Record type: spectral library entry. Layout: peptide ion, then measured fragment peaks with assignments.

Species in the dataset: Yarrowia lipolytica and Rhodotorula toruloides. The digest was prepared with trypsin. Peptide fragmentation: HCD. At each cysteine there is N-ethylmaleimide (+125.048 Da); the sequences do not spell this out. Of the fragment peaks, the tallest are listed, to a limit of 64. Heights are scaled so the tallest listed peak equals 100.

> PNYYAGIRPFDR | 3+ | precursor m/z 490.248
115.086 <2>
120.080 <4> <imm(F)>
136.075 <5> <imm(Y)>
147.112 <2>
159.091 <3>
167.080 <5>
175.118 <12> <y1>
178.309 <2>
178.328 <3>
183.148 <9>
184.107 <4> <a2>
187.107 <5>
197.127 <2>
199.179 <22>
211.143 <7>
212.102 <13> <b2>
227.174 <9>
244.165 <2>
250.118 <2>
260.105 <5>
271.170 <2>
271.673 <2>
299.138 <2>
330.144 <2>
345.689 <2> <y5^2+>
375.166 <3> <b3>
376.238 <8>
376.740 <33>
377.235 <3>
391.147 <4>
430.740 <8> <y7^2+>
433.120 <2>
433.282 <3>
466.258 <17> <y8^2+>
473.248 <2>
484.573 <14> <p-17^3+>
488.289 <4>
493.207 <4>
534.267 <6> <y4>
541.334 <15>
542.337 <17>
547.790 <24> <y9^2+>
620.347 <3>
629.322 <68> <y10^2+>
634.315 <3>
668.822 <2>
669.318 <4>
673.348 <2> <y5-17>
677.830 <16> <y11-17^2+>
686.343 <100> <y11^2+>
691.338 <2>
691.829 <4>
736.408 <2>
751.470 <15>
752.473 <45>
753.462 <5>
757.394 <2>
764.437 <5>
843.452 <3> <y7-17>
866.517 <5>
914.484 <3> <y8-17>
920.461 <2>
1083.518 <4>
1197.565 <6>
P(correct): 0.99

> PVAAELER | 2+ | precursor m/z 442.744
110.070 <6>
110.264 <2>
112.086 <2> <imm(R-17)>
120.079 <8>
127.588 <2>
129.101 <5>
136.074 <21>
147.112 <4>
154.927 <2>
161.213 <2>
164.633 <2>
169.132 <61> <a2>
175.117 <12> <y1>
178.314 <5>
187.142 <3>
197.127 <21> <b2>
203.118 <5>
249.159 <6>
251.120 <4>
268.164 <10> <b3>
314.171 <4> <internal-AEL>
331.153 <5>
339.200 <3> <b4>
345.211 <4>
364.822 <4>
386.218 <3>
409.219 <5>
417.243 <5> <y3>
424.190 <3>
467.703 <6>
524.246 <5>
525.218 <13>
539.330 <9>
546.284 <7> <y4>
605.306 <7>
606.299 <4>
606.746 <4>
617.324 <18> <y5>
661.303 <4>
673.286 <6>
688.361 <100> <y6>
720.331 <3>
787.429 <30> <y7>
P(correct): 0.99

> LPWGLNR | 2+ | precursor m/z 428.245
110.070 <1>
125.070 <4>
129.102 <1>
136.075 <2>
147.112 <1>
150.950 <1>
157.134 <1>
159.091 <4> <imm(W)>
170.059 <1>
175.119 <3> <y1>
178.318 <2>
183.149 <11> <a2>
211.144 <6> <b2>
226.118 <4>
256.144 <8> <internal-PW-28>
258.809 <1>
276.818 <4>
284.139 <9> <internal-PW>
289.161 <1> <y2>
289.772 <2>
297.154 <1>
314.664 <9> <y5-17^2+>
323.177 <4> <y5^2+>
333.800 <2>
334.807 <12>
336.823 <1>
337.793 <7>
349.794 <19>
349.957 <3>
351.810 <3>
352.817 <13>
353.790 <1>
363.190 <1> <y6-17^2+>
367.804 <54>
371.703 <100> <y6^2+>
394.901 <1>
397.226 <2> <b3>
402.245 <2> <y3>
442.239 <1> <y4-17>
454.245 <2> <b4>
459.268 <39> <y4>
486.282 <2>
486.777 <2>
542.814 <1>
543.316 <1>
591.846 <2>
628.325 <2> <y5-17>
645.347 <55> <y5>
742.400 <19> <y6>
P(correct): 0.99

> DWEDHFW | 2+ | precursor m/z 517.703
110.071 <8> <imm(H)>
120.080 <9> <imm(F)>
130.065 <13>
132.080 <14>
136.075 <7>
143.045 <17>
159.091 <11> <imm(W)>
175.118 <3>
178.318 <10>
187.086 <16> <y1-18>
187.103 <3>
188.071 <11>
205.097 <11> <y1>
250.156 <8>
253.093 <8> <internal-DH>
256.108 <8>
274.085 <5>
274.118 <99> <a2>
278.149 <6>
284.103 <28> <b2-18>
285.136 <6> <internal-HF>
290.115 <4>
302.114 <33> <b2>
335.172 <8>
344.163 <4>
352.165 <11> <y2>
364.125 <8> <internal-EDH-18>
382.136 <25> <internal-EDH>
400.163 <15> <internal-DHF>
411.205 <5>
429.212 <3>
437.680 <4>
446.201 <3>
451.676 <8>
458.241 <4>
460.185 <4> <y6^2+>
467.740 <3>
471.227 <3>
483.194 <4>
488.214 <3>
489.227 <11> <y3>
494.700 <3>
499.253 <6>
500.186 <6>
501.210 <4>
502.662 <3>
508.268 <4>
508.700 <4> <p-18^2+>
511.194 <7>
529.204 <26> <internal-EDHF>
548.219 <4>
550.214 <3>
566.300 <3>
604.252 <23> <y4>
647.414 <4>
655.242 <4>
663.293 <4>
683.246 <6> <b5>
715.284 <27> <y5-18>
733.294 <100> <y5>
774.422 <3>
823.431 <4>
830.312 <5> <b6>
919.376 <3> <y6>
P(correct): 0.99

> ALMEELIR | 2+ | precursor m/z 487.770
110.070 <11>
120.080 <9>
129.101 <2>
130.085 <2>
136.075 <3>
142.122 <5>
147.111 <2>
156.076 <17>
157.132 <48> <a2>
159.076 <5>
159.091 <7>
162.563 <2>
169.133 <3>
170.059 <3>
175.118 <19> <y1>
178.310 <2>
178.325 <3>
185.127 <20> <b2>
186.124 <3>
187.143 <19>
213.158 <2>
215.137 <12>
217.135 <5>
233.094 <4> <internal-ME-28>
237.133 <3>
261.089 <6> <internal-ME>
269.159 <8>
271.146 <6>
277.034 <2>
288.201 <15> <y2>
303.144 <3>
314.152 <2>
316.095 <8>
316.165 <3> <b3>
330.166 <3>
344.091 <3>
371.239 <10>
390.132 <3> <internal-MEE>
395.708 <13> <y6^2+>
398.202 <5>
401.287 <9> <y3>
403.229 <3>
491.212 <4>
492.223 <3>
518.235 <4>
530.328 <20> <y4>
545.271 <7>
557.318 <5>
576.293 <3>
625.337 <3>
631.317 <8>
637.334 <4>
641.361 <3> <y5-18>
644.337 <5>
645.348 <4>
648.338 <3>
659.371 <52> <y5>
670.405 <3>
685.388 <3>
686.387 <11>
759.367 <22>
790.410 <100> <y6>
860.415 <17>
903.478 <5>
P(correct): 0.99